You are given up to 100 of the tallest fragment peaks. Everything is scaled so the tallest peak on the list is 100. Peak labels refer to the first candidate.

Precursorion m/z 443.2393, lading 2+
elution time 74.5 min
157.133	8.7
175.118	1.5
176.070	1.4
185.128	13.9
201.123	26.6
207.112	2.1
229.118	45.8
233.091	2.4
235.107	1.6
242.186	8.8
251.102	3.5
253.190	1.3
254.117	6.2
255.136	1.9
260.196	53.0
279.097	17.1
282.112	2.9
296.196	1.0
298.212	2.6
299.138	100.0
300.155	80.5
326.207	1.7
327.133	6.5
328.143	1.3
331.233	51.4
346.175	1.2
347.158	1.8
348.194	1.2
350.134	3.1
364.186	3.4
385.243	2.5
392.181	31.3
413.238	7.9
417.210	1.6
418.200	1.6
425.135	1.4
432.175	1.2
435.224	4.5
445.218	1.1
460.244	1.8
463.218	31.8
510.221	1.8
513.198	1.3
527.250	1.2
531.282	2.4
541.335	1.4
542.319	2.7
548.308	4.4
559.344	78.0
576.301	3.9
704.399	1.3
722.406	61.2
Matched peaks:
- 299.14: a2
- 300.16: internal DIA
- 559.34: y5
- 722.41: y6
- 260.20: y2
- 331.23: y3
- 229.12: internal DI
- 463.22: internal YDIA
- 392.18: internal YDI
- 201.12: internal DI-CO
- 279.10: internal YD
- 185.13: internal IA
- 242.19: y2-H2O
- 157.13: internal IA-CO
- 413.24: internal DIAL
- 327.13: b2
- 251.10: internal YD-CO
- 542.32: y5-NH3
- 298.21: internal IAL
- 541.34: y5-H2O
- 704.40: y6-H2O
Top hit: YYDIALK [0.98]
Elemental formula: C43H64N8O12
Calculated monoisotopic mass: 884.4644 Da
Explained intensity: 90%
Bond coverage: 4 of 6
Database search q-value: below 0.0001
From protein: Porin domain-containing protein (SPO2290, Q5LR41)
Species: Ruegeria pomeroyi
Neutral mass: 884.464 Da

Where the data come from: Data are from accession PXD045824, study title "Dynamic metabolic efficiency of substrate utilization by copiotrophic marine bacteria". The study's record names Alteromonas macleodii and Ruegeria pomeroyi DSS-3. Recorded for this sample: strain: DSS-3; material: cells; medium: acetate. Digestion was done with trypsin. The measurements were made on Orbitrap Fusion.